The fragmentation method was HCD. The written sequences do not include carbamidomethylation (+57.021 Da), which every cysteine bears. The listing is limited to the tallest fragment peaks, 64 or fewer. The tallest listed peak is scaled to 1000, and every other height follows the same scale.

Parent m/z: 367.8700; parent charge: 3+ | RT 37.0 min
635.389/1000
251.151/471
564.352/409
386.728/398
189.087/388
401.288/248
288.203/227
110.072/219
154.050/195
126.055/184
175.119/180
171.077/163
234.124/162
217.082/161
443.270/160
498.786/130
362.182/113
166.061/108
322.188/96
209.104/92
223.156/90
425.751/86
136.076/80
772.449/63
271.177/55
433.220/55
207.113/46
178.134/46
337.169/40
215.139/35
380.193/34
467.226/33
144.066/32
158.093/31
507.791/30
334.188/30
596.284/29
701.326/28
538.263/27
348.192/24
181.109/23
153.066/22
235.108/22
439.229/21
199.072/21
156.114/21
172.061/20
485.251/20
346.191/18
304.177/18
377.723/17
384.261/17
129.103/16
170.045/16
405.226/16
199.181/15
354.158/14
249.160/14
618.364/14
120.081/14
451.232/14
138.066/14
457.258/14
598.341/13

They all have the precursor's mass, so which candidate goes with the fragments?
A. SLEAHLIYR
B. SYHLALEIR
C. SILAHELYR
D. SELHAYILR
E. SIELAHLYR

SELHAYILR, choice D.

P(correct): 90%
Peak assignments: imm. H = 110.072, imm. Y = 136.076, y_1-17 = 158.093, y_1 = 175.119, internal HA-28 = 181.109, a_2 = 189.087, b_2-18 = 199.072, internal AY-28 = 207.113, internal HA = 209.104, b_2 = 217.082, internal LH-28 = 223.156, internal AY = 235.108, internal LH = 251.151, y_2-17 = 271.177, y_2 = 288.203, internal LHA = 322.188, internal AYI = 348.192, internal ELH-18 = 362.182, internal ELH = 380.193, y_3-17 = 384.261, y_6(2+) = 386.728, y_3 = 401.288, a_4 = 439.229, y_7(2+) = 443.270, internal ELHA = 451.232, b_4 = 467.226, internal LHAY = 485.251, y_8-18(2+) = 498.786, y_8(2+) = 507.791, b_5 = 538.263, y_4 = 564.352, y_5-17 = 618.364, y_5 = 635.389, b_6 = 701.326, y_6 = 772.449